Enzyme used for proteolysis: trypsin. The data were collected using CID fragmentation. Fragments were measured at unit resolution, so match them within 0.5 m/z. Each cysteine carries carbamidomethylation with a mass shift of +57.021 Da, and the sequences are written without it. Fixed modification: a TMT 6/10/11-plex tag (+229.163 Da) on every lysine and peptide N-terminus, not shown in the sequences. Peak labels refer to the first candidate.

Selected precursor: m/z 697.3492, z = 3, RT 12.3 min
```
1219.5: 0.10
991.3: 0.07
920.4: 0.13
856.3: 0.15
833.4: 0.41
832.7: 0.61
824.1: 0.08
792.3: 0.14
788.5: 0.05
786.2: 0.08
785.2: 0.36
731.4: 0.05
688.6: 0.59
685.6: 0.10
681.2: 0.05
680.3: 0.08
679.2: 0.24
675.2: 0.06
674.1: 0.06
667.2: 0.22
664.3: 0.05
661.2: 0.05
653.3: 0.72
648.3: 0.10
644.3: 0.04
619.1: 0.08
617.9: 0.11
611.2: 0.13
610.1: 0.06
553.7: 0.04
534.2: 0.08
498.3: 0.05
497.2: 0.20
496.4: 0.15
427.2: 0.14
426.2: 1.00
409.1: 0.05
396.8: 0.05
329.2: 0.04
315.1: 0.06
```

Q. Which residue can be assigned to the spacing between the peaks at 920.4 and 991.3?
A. That is a gap of 70.9, so it matches alanine (A) (residue mass 71.0).

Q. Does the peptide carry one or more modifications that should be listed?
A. None to report.

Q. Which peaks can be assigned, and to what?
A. 329.2 [y(3) +GPR], 426.2 [y(4) +P], 497.2 [y(5) +A], 611.2 [y(6) +N], 785.2 [y(8) +SS], 856.3 [y(9) +A], 679.2 [b(5)], 792.3 [b(6) +L], 920.4 [b(7) +Q], 991.3 [b(8) +A], 496.4 [b(8)++], 553.7 [b(9)++ +D], 617.9 [b(10)++ +Q], 653.3 [b(11)++ +A], 832.7 [b(15)++], 409.1 [y(4)-NH3], 661.2 [b(5)-H2O], 644.3 [b(11)-H2O++], 731.4 [b(13)-H2O++], 788.5 [b(14)-H2O++], 427.2 [y(4) isotope], 498.3 [y(5) isotope], 786.2 [y(8) isotope]

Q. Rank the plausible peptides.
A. {"TSSSSLQADQASSNAPGPR": 0.99}

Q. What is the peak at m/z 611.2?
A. The signal at m/z 611.2 corresponds to y(6), namely the last 6 residues (NAPGPR), charge 1+.

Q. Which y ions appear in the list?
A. y3, y4, y5, y6, y8 and y9.

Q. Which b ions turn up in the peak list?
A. b5, b6, b7, b8, b9, b10, b11 and b15.

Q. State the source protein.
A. Palmitoyltransferase ZDHHC8 (ZDHHC8, Q9ULC8), residues 641 to 659.